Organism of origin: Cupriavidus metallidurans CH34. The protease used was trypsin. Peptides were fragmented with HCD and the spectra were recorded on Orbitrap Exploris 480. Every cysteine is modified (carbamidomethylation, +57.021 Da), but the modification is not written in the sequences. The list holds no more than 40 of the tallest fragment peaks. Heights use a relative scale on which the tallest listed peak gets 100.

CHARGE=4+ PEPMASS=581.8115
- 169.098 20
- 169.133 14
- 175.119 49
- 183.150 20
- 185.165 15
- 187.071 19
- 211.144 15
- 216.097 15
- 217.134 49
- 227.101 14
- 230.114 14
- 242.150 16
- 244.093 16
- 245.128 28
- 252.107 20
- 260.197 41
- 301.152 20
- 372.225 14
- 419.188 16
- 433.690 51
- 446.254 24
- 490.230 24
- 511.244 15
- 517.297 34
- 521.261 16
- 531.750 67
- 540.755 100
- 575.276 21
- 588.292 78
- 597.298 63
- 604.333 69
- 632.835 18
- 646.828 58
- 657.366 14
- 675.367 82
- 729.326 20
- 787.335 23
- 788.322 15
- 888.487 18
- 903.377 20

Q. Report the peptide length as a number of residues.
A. 21 amino acid residues.

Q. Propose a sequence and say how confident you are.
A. NHCAFVHLTLVPFIASAGELK
P(correct): 0.99

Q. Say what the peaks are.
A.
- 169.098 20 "?"
- 169.133 14 "?"
- 175.119 49 "?"
- 183.150 20 "?"
- 185.165 15 "?"
- 187.071 19 "int(GE)"
- 211.144 15 "?"
- 216.097 15 "int(SAG)"
- 217.134 49 "int(PF-CO)"
- 227.101 14 "?"
- 230.114 14 "int(ASA)"
- 242.150 16 "?"
- 244.093 16 "?"
- 245.128 28 "int(PF)"
- 252.107 20 "b2"
- 260.197 41 "y2"
- 301.152 20 "?"
- 372.225 14 "?"
- 419.188 16 "?"
- 433.690 51 "b7++"
- 446.254 24 "y4"
- 490.230 24 "b8++"
- 511.244 15 "?"
- 517.297 34 "y5"
- 521.261 16 "?"
- 531.750 67 "b9-H2O++"
- 540.755 100 "b9++"
- 575.276 21 "?"
- 588.292 78 "b10-H2O++"
- 597.298 63 "b10++"
- 604.333 69 "y6"
- 632.835 18 "?"
- 646.828 58 "b11++"
- 657.366 14 "y7-H2O"
- 675.367 82 "y7"
- 729.326 20 "b6"
- 787.335 23 "?"
- 788.322 15 "?"
- 888.487 18 "?"
- 903.377 20 "?"

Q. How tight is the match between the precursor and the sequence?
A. Error +0.9 ppm vs. calculated m/z 581.8110.